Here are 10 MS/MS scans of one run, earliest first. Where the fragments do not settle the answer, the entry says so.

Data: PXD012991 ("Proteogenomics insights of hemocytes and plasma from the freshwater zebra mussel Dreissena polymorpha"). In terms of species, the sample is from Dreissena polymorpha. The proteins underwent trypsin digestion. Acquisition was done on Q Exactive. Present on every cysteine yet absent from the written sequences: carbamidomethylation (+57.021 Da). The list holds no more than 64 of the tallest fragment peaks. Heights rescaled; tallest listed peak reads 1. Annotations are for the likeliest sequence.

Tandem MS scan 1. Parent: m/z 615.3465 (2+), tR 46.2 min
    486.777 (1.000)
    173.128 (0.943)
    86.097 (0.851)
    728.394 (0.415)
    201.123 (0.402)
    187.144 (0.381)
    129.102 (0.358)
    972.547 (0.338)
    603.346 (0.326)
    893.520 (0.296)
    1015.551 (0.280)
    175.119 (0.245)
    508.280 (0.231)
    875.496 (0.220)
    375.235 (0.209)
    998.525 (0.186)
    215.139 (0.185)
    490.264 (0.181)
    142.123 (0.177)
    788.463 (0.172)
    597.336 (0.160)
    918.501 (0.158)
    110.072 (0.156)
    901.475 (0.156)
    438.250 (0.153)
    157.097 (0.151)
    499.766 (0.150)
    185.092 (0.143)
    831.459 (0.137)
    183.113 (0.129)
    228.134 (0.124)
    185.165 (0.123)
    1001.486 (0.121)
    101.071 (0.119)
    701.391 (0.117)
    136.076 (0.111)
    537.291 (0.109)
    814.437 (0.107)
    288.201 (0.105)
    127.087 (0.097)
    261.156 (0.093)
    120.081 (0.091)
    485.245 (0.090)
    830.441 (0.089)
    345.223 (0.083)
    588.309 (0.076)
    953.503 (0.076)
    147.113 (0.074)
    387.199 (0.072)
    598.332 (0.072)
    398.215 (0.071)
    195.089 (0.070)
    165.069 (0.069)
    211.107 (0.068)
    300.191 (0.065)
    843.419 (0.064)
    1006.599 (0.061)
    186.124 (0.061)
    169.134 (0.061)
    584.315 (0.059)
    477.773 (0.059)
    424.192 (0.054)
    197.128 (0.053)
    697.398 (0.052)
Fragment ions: no ion series assigned
Interpretation: unidentified
Observed mass: 1228.678 Da

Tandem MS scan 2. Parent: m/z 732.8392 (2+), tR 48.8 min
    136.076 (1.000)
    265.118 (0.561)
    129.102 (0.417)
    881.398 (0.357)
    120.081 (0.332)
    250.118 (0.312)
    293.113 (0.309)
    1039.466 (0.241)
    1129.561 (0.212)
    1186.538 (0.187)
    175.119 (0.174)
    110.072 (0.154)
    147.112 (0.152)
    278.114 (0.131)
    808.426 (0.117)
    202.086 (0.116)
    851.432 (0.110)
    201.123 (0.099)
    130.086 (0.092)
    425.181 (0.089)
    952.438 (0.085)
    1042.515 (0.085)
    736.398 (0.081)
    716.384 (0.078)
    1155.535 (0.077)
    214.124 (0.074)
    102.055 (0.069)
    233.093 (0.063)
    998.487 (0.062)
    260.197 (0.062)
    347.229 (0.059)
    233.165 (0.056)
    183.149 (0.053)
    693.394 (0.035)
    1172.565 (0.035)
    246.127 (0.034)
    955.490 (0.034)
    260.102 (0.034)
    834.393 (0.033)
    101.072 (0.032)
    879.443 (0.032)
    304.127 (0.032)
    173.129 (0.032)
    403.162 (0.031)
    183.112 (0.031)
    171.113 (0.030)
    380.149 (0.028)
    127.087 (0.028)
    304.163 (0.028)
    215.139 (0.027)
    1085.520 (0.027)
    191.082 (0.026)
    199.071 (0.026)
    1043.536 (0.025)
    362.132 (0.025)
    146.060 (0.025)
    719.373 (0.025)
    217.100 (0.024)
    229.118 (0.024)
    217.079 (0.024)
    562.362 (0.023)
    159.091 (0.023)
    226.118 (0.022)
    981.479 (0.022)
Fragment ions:
ion	m/z
y1 +K	147.112
y3 +TV	347.229
y6 +MSK[Carbamyl]	736.398
y7 +D	851.432
y8 +F	998.487
y9 +S	1085.520
y10 +S	1172.565
b2 +YE	293.113
b3 +S	380.149
y1-H2O	129.102
y1-NH3	130.086
y6-NH3	719.373
y7-NH3	834.393
y8-NH3	981.479
y10-NH3	1155.535
b3-H2O	362.132
a2	265.118
int(TV-CO)	173.129
int(TV-H2O)	183.112
int(ES-H2O)	199.071
int(TV)	201.123
int(ES)	217.079
E immonium	102.055
F immonium	120.081
Y immonium	136.076
Interpretation: YESSFDMSK[Carbamyl]TVK
Confidence in the match: likely, 80%
Not ruled out: none found
Observed mass: 1463.664 Da

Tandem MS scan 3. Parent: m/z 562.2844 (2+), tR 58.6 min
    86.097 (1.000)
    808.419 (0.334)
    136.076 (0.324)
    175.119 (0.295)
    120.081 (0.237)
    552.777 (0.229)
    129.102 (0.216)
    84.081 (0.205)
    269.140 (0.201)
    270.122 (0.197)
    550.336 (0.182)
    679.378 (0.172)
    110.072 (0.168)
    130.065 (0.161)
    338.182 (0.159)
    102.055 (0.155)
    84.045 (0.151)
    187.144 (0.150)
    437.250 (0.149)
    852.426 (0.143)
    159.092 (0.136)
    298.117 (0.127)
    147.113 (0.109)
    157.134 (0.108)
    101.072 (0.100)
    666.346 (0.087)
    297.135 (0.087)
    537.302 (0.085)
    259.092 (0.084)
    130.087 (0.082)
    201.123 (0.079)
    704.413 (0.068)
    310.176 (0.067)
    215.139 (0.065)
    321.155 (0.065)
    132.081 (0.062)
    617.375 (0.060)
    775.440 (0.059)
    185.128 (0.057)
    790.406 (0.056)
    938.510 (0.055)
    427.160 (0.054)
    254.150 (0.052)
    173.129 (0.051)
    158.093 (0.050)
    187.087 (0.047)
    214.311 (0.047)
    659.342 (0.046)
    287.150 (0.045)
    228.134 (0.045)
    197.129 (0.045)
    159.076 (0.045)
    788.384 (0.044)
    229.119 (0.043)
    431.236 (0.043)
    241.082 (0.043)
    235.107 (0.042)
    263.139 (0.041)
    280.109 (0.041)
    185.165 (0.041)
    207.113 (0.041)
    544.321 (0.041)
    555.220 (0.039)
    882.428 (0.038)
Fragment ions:
ion	m/z
y1 +R	175.119
y2 +Y	338.182
y3 +V	437.250
y4 +L	550.336
y5 +E	679.378
y6 +E	808.419
y1-NH3	158.093
y2-NH3	321.155
y6-H2O	790.406
b2-H2O	297.135
b2-NH3	298.117
b3-NH3	427.160
b4-H2O	555.220
a1	101.072
a2	287.150
parent-H2O(2+)	552.777
int(EE-H2O)	241.082
int(EE)	259.092
int(VY)	263.139
E-H2O immonium	84.045
L/I immonium	86.097
E immonium	102.055
Y immonium	136.076
W immonium	159.092
Interpretation: QWEELVYR at M+1
Confidence in the match: near certain, 99%
Not ruled out: none found
Calculated monoisotopic mass: 1121.5506 Da | Cleavages seen: 6 of 7 | Observed mass: 1122.554 Da (M+1 peak)

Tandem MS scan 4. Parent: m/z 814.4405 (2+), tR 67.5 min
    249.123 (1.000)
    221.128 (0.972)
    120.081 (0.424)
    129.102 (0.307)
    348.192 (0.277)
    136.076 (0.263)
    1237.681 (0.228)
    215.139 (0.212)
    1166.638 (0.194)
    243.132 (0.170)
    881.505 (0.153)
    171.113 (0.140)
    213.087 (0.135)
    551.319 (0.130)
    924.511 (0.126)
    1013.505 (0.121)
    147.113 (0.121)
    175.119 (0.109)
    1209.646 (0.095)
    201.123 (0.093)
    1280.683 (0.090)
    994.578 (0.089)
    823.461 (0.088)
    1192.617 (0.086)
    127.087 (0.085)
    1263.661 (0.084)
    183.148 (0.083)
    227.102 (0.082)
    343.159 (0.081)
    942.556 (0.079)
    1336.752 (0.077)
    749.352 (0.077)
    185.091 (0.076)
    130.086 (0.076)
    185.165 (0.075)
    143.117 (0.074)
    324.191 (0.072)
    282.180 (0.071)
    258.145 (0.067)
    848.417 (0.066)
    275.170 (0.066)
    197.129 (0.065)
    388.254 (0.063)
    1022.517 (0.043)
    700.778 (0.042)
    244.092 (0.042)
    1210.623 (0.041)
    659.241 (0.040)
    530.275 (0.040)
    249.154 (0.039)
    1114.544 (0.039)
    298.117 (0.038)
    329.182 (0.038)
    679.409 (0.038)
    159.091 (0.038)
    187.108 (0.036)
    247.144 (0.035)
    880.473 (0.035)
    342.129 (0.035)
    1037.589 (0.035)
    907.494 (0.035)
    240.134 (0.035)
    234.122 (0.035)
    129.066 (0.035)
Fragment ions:
ion	m/z
y1 +K	147.113
y2 +Q	275.170
y3 +L	388.254
y4 +Y	551.319
y6 +TK[Carbamyl]	823.461
y7 +T	924.511
y8 +I	1037.589
y10 +GD	1209.646
y11 +A	1280.683
b2 +TF	249.123
b3 +V	348.192
y1-H2O	129.102
y1-NH3	130.086
y2-NH3	258.145
y7-NH3	907.494
y10-NH3	1192.617
y11-NH3	1263.661
b10-H2O(2+)	530.275
a2	221.128
int(AG)	129.066
int(VA-CO)	143.117
int(VA)	171.113
int(IT-H2O)	197.129
int(IT)	215.139
int(AGD)	244.092
int(FV)	247.144
int(VAGD)	343.159
F immonium	120.081
Y immonium	136.076
Interpretation: TFVAGDITTK[Carbamyl]YLQK
Confidence in the match: very likely, 85%
Not ruled out: none found
Calculated monoisotopic mass: 1626.8617 Da | Mass error: +2.9 ppm | Cleavages seen: 10 of 13 | Observed mass: 1626.866 Da

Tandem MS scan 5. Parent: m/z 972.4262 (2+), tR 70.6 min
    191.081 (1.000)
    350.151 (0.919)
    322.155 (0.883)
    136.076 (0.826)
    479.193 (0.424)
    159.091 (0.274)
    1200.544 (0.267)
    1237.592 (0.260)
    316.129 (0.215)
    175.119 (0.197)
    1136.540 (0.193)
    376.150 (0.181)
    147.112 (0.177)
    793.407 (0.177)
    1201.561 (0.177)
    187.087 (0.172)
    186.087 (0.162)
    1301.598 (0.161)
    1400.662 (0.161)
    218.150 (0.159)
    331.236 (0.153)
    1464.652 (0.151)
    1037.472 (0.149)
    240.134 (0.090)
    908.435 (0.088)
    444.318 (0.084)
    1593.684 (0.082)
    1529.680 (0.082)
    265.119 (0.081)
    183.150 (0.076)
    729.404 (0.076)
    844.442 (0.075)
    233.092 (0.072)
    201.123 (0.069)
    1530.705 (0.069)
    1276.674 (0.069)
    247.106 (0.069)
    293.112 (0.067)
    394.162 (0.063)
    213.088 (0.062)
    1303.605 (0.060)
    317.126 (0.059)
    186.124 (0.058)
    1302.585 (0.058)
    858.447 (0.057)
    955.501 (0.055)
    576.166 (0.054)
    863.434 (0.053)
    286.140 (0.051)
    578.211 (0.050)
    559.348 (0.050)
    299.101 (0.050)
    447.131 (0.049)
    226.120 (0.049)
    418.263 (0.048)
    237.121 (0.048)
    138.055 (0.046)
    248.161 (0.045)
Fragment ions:
ion	m/z
y1 +K	147.112
y2 +A	218.150
y3 +I	331.236
y4 +L	444.318
y5 +D	559.348
y7 +SM[Oxidation]	793.407
y8 +D	908.435
y9 +E	1037.472
y10 +Y	1200.544
y11 +T	1301.598
y12 +Y	1464.652
y13 +E	1593.684
b2 +YW	350.151
b3 +E	479.193
y2-NH3	201.123
y8-CH4SO	844.442
y10-CH4SO	1136.540
y11-CH4SO	1237.592
y12-CH4SO	1400.662
a2	322.155
int(YT-CO)	237.121
int(YT-H2O)	247.106
int(YT)	265.119
int(EY)	293.112
int(WE)	316.129
int(EYT-H2O)	376.150
int(EYT)	394.162
Y immonium	136.076
W immonium	159.091
Interpretation: YWEYTYEDSM[Oxidation]DLIAK at M+1
Confidence in the match: near certain, 99%
Not ruled out: none found
Calculated monoisotopic mass: 1941.8342 Da | Cleavages seen: 12 of 14 | Observed mass: 1942.838 Da (M+1 peak)

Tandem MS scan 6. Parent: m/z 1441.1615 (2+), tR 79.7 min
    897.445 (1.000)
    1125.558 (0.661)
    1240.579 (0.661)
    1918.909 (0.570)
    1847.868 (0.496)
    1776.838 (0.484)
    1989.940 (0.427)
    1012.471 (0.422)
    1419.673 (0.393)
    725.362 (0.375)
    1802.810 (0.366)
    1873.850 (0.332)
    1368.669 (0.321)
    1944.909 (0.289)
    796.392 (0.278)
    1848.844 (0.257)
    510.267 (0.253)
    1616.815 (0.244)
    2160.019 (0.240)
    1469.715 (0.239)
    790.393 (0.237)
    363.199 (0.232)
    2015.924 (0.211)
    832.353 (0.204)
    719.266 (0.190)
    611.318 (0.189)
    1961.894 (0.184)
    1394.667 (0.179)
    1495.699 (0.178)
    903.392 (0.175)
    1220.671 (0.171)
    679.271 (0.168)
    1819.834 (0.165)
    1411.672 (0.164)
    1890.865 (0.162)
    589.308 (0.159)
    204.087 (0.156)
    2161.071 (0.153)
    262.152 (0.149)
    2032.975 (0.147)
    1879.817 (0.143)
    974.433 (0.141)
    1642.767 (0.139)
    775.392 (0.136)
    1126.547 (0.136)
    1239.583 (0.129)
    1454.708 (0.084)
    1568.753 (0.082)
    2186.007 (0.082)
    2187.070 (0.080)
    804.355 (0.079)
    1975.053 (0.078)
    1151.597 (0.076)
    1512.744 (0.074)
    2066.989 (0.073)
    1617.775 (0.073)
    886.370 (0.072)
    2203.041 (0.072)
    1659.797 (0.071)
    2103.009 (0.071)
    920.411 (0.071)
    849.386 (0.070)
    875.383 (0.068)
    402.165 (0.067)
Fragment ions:
ion	m/z
y2 +SR	262.152
y3 +T	363.199
y4 +F	510.267
y5 +T	611.318
y6 +N	725.362
y7 +A	796.392
y8 +T	897.445
y9 +D	1012.471
y10 +L	1125.558
y11 +D	1240.579
y12 +K[Carbamyl]	1411.672
y13 +T	1512.744
y14 +F	1659.797
y15 +C	1819.834
y16 +A	1890.865
y17 +A	1961.894
y18 +A	2032.975
y20 +GL	2203.041
b4	402.165
b6 +NY	679.271
b8 +GL	849.386
b9 +A	920.411
y12-NH3	1394.667
y13-NH3	1495.699
y14-NH3	1642.767
y15-NH3	1802.810
y16-NH3	1873.850
y17-NH3	1944.909
y18-NH3	2015.924
y20-NH3	2186.007
b7-NH3	719.266
b8-NH3	832.353
b9-NH3	903.392
b10-NH3	974.433
Interpretation: ANDTNYGLAAACFTK[Carbamyl]DLDTANTFTSR
Confidence in the match: very likely, 90%
Not ruled out: none found
Calculated monoisotopic mass: 2880.2985 Da | Mass error: +3.5 ppm | Cleavages seen: 19 of 25 | Observed mass: 2880.308 Da

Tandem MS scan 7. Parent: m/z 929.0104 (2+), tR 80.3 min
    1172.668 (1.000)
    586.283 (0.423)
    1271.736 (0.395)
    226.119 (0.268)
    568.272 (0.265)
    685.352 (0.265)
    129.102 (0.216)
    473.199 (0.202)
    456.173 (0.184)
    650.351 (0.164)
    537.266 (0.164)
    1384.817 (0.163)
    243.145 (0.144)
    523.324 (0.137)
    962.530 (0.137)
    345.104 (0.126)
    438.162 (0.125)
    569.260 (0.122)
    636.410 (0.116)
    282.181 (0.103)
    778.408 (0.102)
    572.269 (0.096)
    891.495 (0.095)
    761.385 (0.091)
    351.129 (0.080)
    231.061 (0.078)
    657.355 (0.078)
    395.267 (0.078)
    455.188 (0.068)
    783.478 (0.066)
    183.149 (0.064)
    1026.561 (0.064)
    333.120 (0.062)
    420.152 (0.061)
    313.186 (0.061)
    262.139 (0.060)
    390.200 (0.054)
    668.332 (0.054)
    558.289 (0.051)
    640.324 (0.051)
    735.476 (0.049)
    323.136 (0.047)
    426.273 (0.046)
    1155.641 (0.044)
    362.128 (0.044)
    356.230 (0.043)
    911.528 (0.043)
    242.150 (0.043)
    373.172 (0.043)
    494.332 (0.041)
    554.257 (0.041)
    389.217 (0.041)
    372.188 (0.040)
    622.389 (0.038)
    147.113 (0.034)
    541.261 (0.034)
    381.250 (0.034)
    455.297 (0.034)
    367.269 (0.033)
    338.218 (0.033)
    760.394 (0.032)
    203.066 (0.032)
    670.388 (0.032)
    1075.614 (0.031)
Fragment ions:
ion	m/z
y1 +K	147.113
y2 +D	262.139
y3 +Q	390.200
y4 +F	537.266
y5 +L	650.351
y6 +Q	778.408
y7 +I	891.495
y8 +A	962.530
y9 +I	1075.614
y10 +P	1172.668
y11 +V	1271.736
y12 +I	1384.817
b2 +N[Deamidated]D	231.061
b3 +N	345.104
b4 +K	473.199
b5 +I	586.283
b6 +V	685.352
y1-H2O	129.102
y3-H2O	372.188
y3-NH3	373.172
y6-H2O	760.394
y6-NH3	761.385
y10-NH3	1155.641
b4-H2O	455.188
b4-NH3	456.173
b5-H2O	568.272
b5-NH3	569.260
b6-NH3	668.332
a2	203.066
a5	558.289
a6	657.355
int(IQ)	242.150
int(NK)	243.145
int(PIA)	282.181
int(AIQ)	313.186
int(NKI)	356.230
int(VPIA)	381.250
int(QLF)	389.217
int(PIAI)	395.267
int(IAIQ)	426.273
int(NKIV)	455.297
int(PIAIQ)	523.324
int(PIAIQL)	636.410
Interpretation: N[Deamidated]DNKIVPIAIQLFQDK
Confidence in the match: very likely, 90%
Not ruled out: none found
Calculated monoisotopic mass: 1856.0044 Da | Mass error: +1.0 ppm | Cleavages seen: 14 of 15 | Observed mass: 1856.006 Da

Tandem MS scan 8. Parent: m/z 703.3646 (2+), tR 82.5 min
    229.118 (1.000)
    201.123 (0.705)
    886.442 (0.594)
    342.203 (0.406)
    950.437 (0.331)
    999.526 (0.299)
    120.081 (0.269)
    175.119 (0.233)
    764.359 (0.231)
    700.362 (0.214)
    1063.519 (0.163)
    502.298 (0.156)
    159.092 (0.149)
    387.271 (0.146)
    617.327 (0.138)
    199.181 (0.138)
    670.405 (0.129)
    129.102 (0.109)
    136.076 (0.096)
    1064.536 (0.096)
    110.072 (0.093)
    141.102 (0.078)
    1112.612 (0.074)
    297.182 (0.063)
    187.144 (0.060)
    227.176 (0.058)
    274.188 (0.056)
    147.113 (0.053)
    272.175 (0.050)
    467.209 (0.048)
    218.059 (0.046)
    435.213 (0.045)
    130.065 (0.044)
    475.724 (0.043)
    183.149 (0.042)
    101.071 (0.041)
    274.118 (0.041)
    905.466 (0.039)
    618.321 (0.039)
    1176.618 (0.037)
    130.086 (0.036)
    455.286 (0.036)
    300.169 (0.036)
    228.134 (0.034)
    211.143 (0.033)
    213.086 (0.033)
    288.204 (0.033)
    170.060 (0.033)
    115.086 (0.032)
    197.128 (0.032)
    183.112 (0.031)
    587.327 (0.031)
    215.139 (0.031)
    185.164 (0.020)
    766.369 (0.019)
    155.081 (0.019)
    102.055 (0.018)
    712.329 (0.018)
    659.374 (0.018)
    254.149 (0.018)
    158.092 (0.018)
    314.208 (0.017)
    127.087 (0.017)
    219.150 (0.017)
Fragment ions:
ion	m/z
y1 +R	175.119
y2 +V	274.188
y3 +I	387.271
y4 +D	502.298
y5 +D	617.327
y6 +M[Oxidation]	764.359
y7 +W	950.437
y7(2+)	475.724
y8 +L	1063.519
y9 +L	1176.618
b2 +DL	229.118
b3 +L	342.203
b4 +L	455.286
y1-NH3	158.092
y6-CH4SO	700.362
y7-CH4SO	886.442
y7-NH3(2+)	467.209
y8-CH4SO	999.526
y9-CH4SO	1112.612
a2	201.123
a3	314.208
int(LL-CO)	199.181
int(LL)	227.176
int(LW-CO)	272.175
int(LW)	300.169
W immonium	159.092
Interpretation: DLLLWM[Oxidation]DDIVR at M+1
Confidence in the match: near certain, 99%
Not ruled out: none found
Calculated monoisotopic mass: 1403.7119 Da | Cleavages seen: 9 of 10 | Observed mass: 1404.715 Da (M+1 peak)

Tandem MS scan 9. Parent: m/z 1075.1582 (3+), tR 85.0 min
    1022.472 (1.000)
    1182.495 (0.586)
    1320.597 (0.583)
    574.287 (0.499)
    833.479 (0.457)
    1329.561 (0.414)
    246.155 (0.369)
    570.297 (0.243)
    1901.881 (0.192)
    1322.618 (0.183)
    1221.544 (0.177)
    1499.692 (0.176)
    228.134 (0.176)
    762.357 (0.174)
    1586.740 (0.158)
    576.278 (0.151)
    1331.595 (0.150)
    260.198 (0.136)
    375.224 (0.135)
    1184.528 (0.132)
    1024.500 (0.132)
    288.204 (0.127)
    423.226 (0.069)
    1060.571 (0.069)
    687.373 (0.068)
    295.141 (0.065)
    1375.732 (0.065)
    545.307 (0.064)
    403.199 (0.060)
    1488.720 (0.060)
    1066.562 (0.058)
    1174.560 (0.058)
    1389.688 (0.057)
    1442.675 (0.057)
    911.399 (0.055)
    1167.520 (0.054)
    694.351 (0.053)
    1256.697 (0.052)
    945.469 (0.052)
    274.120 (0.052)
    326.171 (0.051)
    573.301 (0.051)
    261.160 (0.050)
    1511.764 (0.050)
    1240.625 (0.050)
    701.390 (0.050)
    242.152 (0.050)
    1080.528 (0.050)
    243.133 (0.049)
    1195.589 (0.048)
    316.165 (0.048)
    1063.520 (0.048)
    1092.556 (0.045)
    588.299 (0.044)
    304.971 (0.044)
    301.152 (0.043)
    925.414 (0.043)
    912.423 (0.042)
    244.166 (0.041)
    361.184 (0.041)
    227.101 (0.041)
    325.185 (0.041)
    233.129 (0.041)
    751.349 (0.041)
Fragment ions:
ion	m/z
y2 +AR	246.155
y3 +D	361.184
y5 +QS	576.278
y6 +W	762.357
y7 +Y	925.414
y8 +P	1022.472
y9 +C	1182.495
y10 +F	1329.561
y11 +L	1442.675
y12 +G	1499.692
y16	1901.881
b6	694.351
b7 +G	751.349
b8 +C	911.399
b10 +YF	1221.544
b11 +V	1320.597
b3-H2O	325.185
b3-NH3	326.171
int(LF)	261.160
int(PAF)	316.165
int(PAFS)	403.199
Interpretation: KVDSTYGCYFVPAFSGLFCPYWQSDAR at M+2
Confidence in the match: near certain, 99%
Not ruled out: none found
Calculated monoisotopic mass: 3220.4423 Da | Cleavages seen: 15 of 26 | Observed mass: 3222.453 Da (M+2 peak)

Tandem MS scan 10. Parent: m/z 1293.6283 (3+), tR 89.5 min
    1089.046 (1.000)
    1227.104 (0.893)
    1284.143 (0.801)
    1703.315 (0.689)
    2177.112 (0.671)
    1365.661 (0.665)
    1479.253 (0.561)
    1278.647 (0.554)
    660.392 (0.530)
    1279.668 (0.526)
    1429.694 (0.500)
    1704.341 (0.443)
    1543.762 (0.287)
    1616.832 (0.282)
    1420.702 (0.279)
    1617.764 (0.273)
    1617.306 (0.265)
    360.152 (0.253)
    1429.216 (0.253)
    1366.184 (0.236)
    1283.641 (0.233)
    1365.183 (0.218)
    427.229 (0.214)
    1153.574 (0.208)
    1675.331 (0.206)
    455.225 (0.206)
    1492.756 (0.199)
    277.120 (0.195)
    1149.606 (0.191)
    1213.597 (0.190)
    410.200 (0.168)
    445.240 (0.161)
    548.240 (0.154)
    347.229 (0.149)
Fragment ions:
ion	m/z
y3 +ISK	347.229
y6 +LAE	660.392
y10	1149.606
y11 +E	1278.647
y13 +VD	1492.756
y19	2177.112
y19(2+)	1089.046
y20(2+) +E	1153.574
y21(2+) +F	1227.104
y22(2+) +I	1283.641
y23(2+) +Y	1365.183
y24(2+) +Q[Deamidated]	1429.694
y25(2+) +V	1479.253
y26(2+) +E	1543.762
y27(2+) +F	1617.306
y29(2+) +GD	1703.315
b4	360.152
y24-H2O(2+)	1420.702
b5-H2O	455.225
int(FE)	277.120
y22(2+)+i	1284.143
Interpretation: GTNSLGDFEVQ[Deamidated]YIFEPEACKVVDEFRADLAEISK at M+1
Confidence in the match: very likely, 90%
Not ruled out: none found
Calculated monoisotopic mass: 3876.8404 Da | Cleavages seen: 16 of 33 | Observed mass: 3877.863 Da (M+1 peak)